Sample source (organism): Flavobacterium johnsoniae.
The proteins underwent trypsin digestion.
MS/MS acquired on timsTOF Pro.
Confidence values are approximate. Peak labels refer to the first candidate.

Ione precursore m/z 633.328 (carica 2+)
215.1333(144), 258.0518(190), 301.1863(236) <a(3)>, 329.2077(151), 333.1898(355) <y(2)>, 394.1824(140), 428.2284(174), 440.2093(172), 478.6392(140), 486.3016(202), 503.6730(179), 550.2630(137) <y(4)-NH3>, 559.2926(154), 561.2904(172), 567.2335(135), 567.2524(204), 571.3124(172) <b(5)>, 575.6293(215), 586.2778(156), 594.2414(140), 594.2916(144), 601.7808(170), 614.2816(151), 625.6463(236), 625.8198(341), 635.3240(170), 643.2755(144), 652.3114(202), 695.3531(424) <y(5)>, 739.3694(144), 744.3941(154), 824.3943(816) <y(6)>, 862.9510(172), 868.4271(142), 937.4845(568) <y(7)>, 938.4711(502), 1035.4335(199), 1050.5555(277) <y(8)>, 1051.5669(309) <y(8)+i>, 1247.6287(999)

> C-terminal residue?
Residue: lysine (K).

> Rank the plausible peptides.
NTLLEQSFWK, probability 99%

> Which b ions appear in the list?
b5.

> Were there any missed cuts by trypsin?
No, none.

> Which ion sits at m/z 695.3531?
The signal at m/z 695.3531 corresponds to y(5), namely the last 5 residues (QSFWK), charge 1+.